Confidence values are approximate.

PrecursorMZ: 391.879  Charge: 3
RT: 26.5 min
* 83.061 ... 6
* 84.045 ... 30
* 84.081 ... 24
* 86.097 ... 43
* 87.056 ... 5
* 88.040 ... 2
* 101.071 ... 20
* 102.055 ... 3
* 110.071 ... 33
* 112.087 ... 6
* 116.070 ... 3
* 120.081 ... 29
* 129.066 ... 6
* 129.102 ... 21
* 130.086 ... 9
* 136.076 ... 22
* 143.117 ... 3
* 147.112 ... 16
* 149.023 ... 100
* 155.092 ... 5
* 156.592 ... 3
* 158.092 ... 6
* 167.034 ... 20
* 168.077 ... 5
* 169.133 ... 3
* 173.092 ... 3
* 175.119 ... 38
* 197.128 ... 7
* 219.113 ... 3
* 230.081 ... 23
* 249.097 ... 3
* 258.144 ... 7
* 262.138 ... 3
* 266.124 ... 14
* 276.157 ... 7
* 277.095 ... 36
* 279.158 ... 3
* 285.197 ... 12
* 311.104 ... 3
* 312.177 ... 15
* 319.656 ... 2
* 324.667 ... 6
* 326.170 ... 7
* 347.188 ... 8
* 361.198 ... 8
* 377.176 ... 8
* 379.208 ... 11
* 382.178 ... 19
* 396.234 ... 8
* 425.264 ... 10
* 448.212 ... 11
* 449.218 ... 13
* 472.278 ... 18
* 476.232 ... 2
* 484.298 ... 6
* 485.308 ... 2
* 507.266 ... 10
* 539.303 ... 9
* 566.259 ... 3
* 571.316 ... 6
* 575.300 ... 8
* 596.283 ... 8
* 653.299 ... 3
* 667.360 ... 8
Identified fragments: y_1 +R 175.119, y_2 +H 312.177, y_2^2 156.592, y_3 +L 425.264, y_4 +N 539.303, y_5 +Q 667.360, b_2 +HQ 266.124, b_3 +L 379.208, b_4 +Q 507.266, y_1-NH3 158.092, b_2-NH3 249.097, b_3-H2O 361.198, immonium Q-NH3 84.045, immonium L/I 86.097, immonium N 87.056, immonium Q 101.071, immonium H 110.071, immonium R-NH3 112.087
Putative peptide: HQLQQNLHR
Est. probability: 99%
Not ruled out: none in contention
Modifications: none
Calculated mass: 1172.6163 Da
Backbone bonds with an ion: 7 of 8
Precursor neutral mass: 1172.615 Da
Residues whose order the peaks leave open: H1-Q2

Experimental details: The material is from Saccharomyces cerevisiae. Conditions of this sample: material: whole cell lysate, affinity pulldown eluate; medium: YPD; time: mid-exponential phase. Digestion of the proteins employed trypsin. Mass spectrometer: Q Exactive.